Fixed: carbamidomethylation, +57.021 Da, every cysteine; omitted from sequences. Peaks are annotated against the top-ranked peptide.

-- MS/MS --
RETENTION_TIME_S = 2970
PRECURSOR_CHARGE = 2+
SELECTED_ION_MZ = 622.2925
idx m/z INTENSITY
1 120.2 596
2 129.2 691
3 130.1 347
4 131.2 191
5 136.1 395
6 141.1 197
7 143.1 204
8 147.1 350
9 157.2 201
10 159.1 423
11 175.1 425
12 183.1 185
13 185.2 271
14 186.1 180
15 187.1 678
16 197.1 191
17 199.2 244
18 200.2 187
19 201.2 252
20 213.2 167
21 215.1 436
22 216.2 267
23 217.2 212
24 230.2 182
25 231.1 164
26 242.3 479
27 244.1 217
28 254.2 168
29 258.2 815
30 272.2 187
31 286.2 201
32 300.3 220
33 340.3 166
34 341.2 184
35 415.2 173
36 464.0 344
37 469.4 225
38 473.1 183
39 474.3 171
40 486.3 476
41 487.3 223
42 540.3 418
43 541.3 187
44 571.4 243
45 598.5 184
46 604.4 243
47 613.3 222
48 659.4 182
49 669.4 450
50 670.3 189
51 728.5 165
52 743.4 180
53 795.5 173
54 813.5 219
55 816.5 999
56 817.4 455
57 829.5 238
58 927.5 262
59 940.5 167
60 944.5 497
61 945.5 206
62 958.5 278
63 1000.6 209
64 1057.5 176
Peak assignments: y6 at 816.5; b2 at 187.1; imm. F at 120.2; y7 at 944.5; y6 isotope at 817.4; y5 at 669.4; y1 at 175.1; a2 at 159.1; y4 at 540.3; imm. Y at 136.1; y7-NH3 at 927.5; y3 at 469.4; prec-H2O++ at 613.3; b3 at 300.3; y7 isotope at 945.5; y1-H2O at 157.2; y5 isotope at 670.3; y4 isotope at 541.3; a3 at 272.2; y8 at 1057.5
Match: GELQFEAYMR, very strong, 99%
Molecular formula: C55H82N14O17S | Calculated monoisotopic mass: 1242.5703 Da | Intensity explained: 40% | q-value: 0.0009 | Protein's organism: Exaiptasia diaphana | Measured neutral mass: 1242.570 Da

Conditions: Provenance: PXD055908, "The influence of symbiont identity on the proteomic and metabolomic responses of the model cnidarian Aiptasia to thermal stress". Material from Exaiptasia diaphana was analysed. The sample: material: host tissue fraction (symbionts removed). Protease: trypsin. Acquisition: HCD on Orbitrap Fusion Lumos. Fragment m/z values are accurate only to about 0.5.